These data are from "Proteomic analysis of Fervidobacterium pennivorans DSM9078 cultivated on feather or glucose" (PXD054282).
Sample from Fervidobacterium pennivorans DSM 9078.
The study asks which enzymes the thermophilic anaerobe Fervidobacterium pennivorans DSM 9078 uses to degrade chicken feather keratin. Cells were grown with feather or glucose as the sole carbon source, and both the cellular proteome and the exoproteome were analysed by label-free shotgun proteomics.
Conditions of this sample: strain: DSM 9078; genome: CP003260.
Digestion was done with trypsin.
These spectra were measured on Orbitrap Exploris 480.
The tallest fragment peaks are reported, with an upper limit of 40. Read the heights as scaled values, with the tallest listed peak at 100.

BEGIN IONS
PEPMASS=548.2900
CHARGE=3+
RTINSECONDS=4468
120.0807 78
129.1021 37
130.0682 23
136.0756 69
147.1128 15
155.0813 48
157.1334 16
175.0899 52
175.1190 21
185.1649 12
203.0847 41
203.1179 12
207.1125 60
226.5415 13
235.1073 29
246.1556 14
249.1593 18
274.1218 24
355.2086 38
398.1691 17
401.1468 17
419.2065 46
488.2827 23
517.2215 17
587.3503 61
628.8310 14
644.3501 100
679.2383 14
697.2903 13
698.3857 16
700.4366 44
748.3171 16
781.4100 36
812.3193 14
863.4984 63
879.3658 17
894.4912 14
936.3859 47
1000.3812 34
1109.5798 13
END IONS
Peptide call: MAALFTNLHPFQPR (prob. 0.99)
Explained intensity: 31%; Cleavages seen: 8 of 13; Species: Fervidobacterium pennivorans; Specificity: one end was not made by the enzyme; Order taken from the database: M1-A2, T6-N7, P10-P13
Peaks accounted for:
644.3501  y5
120.0807  imm(F)
175.0899  a2
203.0847  b2
781.4100  y6
274.1218  b3
175.1190  y1
628.8310  y10++
894.4912  y7
1109.5798  y9